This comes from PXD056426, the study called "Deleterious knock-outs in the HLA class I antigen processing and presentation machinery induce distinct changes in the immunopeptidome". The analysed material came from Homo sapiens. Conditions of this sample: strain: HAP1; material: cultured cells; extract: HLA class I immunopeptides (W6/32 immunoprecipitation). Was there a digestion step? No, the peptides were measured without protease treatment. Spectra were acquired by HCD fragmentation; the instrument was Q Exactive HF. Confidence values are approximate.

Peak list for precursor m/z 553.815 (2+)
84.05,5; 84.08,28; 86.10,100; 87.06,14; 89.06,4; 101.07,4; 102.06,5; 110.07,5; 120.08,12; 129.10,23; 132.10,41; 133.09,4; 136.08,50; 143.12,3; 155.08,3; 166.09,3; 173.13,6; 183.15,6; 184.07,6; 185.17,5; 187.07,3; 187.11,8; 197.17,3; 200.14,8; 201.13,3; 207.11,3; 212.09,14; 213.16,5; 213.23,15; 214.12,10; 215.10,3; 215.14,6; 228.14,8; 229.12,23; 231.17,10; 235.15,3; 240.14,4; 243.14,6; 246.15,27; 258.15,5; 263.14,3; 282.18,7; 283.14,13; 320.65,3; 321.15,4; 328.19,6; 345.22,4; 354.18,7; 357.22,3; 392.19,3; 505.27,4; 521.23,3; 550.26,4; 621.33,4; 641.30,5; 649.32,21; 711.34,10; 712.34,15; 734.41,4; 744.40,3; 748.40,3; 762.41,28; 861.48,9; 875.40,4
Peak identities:
- 84.05: imm(E-H2O)
- 84.08: imm(K-NH3)
- 86.10: imm(L/I)
- 87.06: imm(N)
- 102.06: imm(E)
- 132.10: y1
- 136.08: imm(Y)
- 185.17: int VI-CO
- 213.16: int VI
- 214.12: int VN
- 228.14: y2-H2O
- 229.12: y2-NH3
- 235.15: int YV-CO
- 240.14: b2-H2O
- 246.15: y2
- 258.15: b2
- 263.14: int YV
- 328.19: y3-NH3
- 345.22: y3
- 392.19: int EYV
- 505.27: int EYVI
- 521.23: int EEYV
- 550.26: b4
- 621.33: a5
- 649.32: b5
- 734.41: a6
- 744.40: b6-H2O
- 762.41: b6
- 861.48: b7
Proposed peptide: KEEYVIVNL (confidence 99%)
PTMs: none
Share of listed intensity explained: 65%
Protein: AP-4 complex subunit epsilon-1 (AP4E1, Q9UPM8)
Measured neutral mass: 1105.615 Da
Stretches of unproven order: K1-E2, E3-Y4